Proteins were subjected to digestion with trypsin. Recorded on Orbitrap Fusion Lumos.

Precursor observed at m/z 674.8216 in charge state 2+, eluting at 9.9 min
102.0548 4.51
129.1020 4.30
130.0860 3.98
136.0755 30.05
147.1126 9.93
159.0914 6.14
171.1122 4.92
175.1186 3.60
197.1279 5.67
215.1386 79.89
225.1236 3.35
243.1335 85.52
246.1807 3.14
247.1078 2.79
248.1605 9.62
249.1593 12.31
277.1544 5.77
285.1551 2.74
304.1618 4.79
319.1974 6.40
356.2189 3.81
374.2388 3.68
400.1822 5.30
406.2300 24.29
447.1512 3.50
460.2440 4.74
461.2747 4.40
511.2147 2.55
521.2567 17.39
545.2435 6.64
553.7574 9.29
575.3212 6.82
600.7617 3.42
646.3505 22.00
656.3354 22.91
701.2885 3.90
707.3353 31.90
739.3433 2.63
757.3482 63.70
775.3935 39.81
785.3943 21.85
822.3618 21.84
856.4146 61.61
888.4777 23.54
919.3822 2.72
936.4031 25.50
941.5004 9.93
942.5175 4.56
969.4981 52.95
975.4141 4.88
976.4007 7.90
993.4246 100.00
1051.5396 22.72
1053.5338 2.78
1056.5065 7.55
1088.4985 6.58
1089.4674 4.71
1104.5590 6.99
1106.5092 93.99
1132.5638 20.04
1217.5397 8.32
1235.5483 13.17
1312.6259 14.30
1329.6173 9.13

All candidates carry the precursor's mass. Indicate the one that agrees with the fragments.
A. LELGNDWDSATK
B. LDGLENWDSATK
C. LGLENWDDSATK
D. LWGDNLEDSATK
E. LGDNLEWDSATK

A - LELGNDWDSATK. Counting the matched b and y ions gives 14 for A, 7 for B, 9 for C, 6 for D and 9 for E.

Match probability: 0.99
Annotated peaks: 102.0548 = immonium E, 129.1020 = y1-18, 130.0860 = y1-17, 147.1126 = y1, 159.0914 = immonium W, 171.1122 = int(LG), 215.1386 = a2, 225.1236 = b2-18, 243.1335 = b2, 248.1605 = y2, 285.1551 = int(LGN), 319.1974 = y3, 356.2189 = b3, 400.1822 = int(LGND), 406.2300 = y4, 521.2567 = y5, 545.2435 = y10-17^2, 553.7574 = y10^2, 707.3353 = y6, 822.3618 = y7, 919.3822 = y8-17, 936.4031 = y8, 975.4141 = y9-18, 976.4007 = y9-17, 993.4246 = y9, 1088.4985 = y10-18, 1106.5092 = y10, 1217.5397 = y11-18, 1235.5483 = y11